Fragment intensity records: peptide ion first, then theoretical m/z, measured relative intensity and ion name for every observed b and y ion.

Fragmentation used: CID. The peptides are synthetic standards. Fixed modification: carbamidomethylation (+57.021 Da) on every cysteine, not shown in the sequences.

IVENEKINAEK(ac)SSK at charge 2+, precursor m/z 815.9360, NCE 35
234.145 1 y2+
321.177 13 y3+
342.202 3 b3+
456.245 5 b4+
491.282 33 y4+
523.796 7 y9++
570.798 1 b10++
585.288 24 b5+
588.317 4 y10++
620.325 22 y5+
645.338 50 y11++
691.362 26 y6+
699.367 2 b12++
709.860 80 y12++
713.383 15 b6+
742.883 3 b13++
759.394 30 y13++
805.405 94 y7+
826.467 20 b7+
918.489 100 y8+
940.510 11 b8+
1011.547 10 b9+
1046.584 65 y9+
1140.589 16 b10+
1175.627 18 y10+
1289.670 18 y11+
1310.695 12 b11+
1397.727 7 b12+
1418.712 17 y12+
1484.759 4 b13+

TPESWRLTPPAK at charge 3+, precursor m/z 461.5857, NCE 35
199.108 9 b2+
328.150 4 b3+
412.255 17 y4+
435.727 4 b7++
484.787 6 y8++
486.251 6 b8++
528.303 40 y9++
583.304 9 b10++
592.825 100 y10++
618.822 15 b11++
626.387 2 y6+
641.351 79 y11++
971.495 4 b8+

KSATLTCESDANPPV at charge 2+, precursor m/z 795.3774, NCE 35
312.192 49 y3+
426.235 3 y4+
501.303 3 b5+
602.351 3 b6+
639.785 3 b12++
688.312 14 b13++
699.331 2 y7+
736.838 2 b14++
762.381 2 b7+
891.424 3 b8+
978.456 2 b9+
988.404 3 y9+
1089.452 5 y10+
1093.483 2 b10+
1164.520 7 b11+
1278.563 100 b12+
1375.616 1 b13+

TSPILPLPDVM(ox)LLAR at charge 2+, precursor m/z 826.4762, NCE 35
399.224 4 b4+
465.758 1 y8++
512.308 19 b5+
570.826 2 y10++
627.368 5 y11++
722.445 5 b7+
732.436 44 y13++
930.508 13 y8+
1043.592 2 y9+
1140.645 100 y10+
1253.729 6 y11+

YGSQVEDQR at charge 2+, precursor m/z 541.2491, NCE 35
175.119 5 y1+
221.092 13 b2+
303.178 100 y2+
308.124 7 b3+
323.661 1 y5++
387.691 3 y6++
418.204 30 y3+
431.207 14 y7++
436.183 13 b4+
459.717 5 y8++
535.251 12 b5+
547.247 11 y4+
646.315 61 y5+
664.294 8 b6+
774.374 15 y6+
779.321 48 b7+
861.406 15 y7+
907.379 3 b8+
918.428 13 y8+

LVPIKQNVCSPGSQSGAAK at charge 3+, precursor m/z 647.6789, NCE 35
213.160 3 b2+
401.706 5 y9++
802.405 5 y9+
864.939 100 y17++

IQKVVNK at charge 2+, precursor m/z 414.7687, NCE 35
147.113 6 y1+
242.150 33 b2+
261.156 10 y2+
284.694 1 b5++
294.197 2 y5++
341.716 3 b6++
358.227 15 y6++
360.224 12 y3+
370.245 6 b3+
459.293 28 y4+
469.313 8 b4+
568.382 7 b5+
587.388 100 y5+
682.425 7 b6+
715.446 12 y6+